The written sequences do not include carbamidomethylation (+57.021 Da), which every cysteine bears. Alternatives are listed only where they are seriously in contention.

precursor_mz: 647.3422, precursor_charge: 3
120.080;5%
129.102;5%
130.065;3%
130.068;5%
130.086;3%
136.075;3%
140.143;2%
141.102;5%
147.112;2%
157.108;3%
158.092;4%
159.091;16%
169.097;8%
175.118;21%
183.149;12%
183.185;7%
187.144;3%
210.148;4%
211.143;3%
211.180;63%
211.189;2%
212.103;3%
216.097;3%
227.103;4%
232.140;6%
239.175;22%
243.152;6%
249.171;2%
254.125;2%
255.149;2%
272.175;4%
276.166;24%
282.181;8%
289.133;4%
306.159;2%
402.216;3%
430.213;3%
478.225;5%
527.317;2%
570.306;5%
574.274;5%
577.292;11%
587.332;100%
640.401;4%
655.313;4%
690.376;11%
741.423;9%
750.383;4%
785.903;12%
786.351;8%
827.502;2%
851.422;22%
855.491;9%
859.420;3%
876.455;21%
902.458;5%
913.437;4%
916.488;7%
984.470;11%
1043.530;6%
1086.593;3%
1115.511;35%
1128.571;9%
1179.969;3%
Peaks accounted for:
175.118 y1 +R
276.166 y2 +T
851.422 y15^2+
239.175 b2 +(+26)-VL
916.488 b9
157.108 y1-H2O
158.092 y1-NH3
211.180 a2
136.075 immonium Y
Top candidate: (+26)-VLSTSSTLTRDYNSLTR (very weak)
Neutral mass: 1939.005 Da

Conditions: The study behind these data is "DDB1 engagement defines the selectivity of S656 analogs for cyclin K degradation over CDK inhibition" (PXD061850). Source organism: Homo sapiens. Sample conditions: strain: OCI-AML5; material: cells. Proteins were cut into peptides with trypsin. These are HCD spectra acquired on Q Exactive HF.